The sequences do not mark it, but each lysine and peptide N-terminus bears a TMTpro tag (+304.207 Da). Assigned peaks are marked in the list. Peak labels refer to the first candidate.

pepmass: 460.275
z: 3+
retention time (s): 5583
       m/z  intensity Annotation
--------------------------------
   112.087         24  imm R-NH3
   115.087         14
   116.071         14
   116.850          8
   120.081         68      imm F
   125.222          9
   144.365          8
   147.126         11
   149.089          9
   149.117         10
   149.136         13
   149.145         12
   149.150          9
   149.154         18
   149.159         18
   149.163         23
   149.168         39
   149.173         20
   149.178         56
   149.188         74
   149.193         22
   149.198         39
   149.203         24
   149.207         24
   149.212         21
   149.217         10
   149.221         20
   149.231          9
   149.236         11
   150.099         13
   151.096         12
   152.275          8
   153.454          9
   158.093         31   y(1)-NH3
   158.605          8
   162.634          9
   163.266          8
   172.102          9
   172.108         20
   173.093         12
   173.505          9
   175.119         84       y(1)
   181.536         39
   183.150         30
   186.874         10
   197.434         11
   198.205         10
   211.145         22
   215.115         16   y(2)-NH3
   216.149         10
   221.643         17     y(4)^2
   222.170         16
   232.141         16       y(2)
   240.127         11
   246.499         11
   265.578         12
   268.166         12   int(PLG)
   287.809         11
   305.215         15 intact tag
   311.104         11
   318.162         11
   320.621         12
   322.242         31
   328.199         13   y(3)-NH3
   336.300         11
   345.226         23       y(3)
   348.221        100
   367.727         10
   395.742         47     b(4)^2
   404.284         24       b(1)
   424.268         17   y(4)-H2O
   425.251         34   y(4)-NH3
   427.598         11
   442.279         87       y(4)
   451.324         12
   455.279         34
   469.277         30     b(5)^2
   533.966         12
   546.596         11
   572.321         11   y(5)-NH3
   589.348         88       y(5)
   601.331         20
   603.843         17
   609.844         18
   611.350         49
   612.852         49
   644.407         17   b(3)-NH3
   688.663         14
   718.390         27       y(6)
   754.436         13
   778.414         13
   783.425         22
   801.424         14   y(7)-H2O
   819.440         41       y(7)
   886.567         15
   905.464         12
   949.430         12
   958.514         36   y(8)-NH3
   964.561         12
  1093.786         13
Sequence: VRTEFPLGR - high, 99%
Mods: only the fixed ones
Calculated mass: 1377.8053 Da
Intensity explained: 36%
Backbone bonds with an ion: 8 of 8
Protein: Matrilin-4 (Matn4, O89029)
Protein positions: 436-444
Species: Mus musculus
Measured neutral mass: 1377.803 Da
Residues whose order the peaks leave open: none

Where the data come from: Sample: Mus musculus. Experimental condition: strain: Ts65Dn x B6C3F1 offspring; material: cerebral cortex synaptic fraction; extract: Triton-insoluble synaptic fraction. Protease used: trypsin. The peptides were measured on Orbitrap Fusion.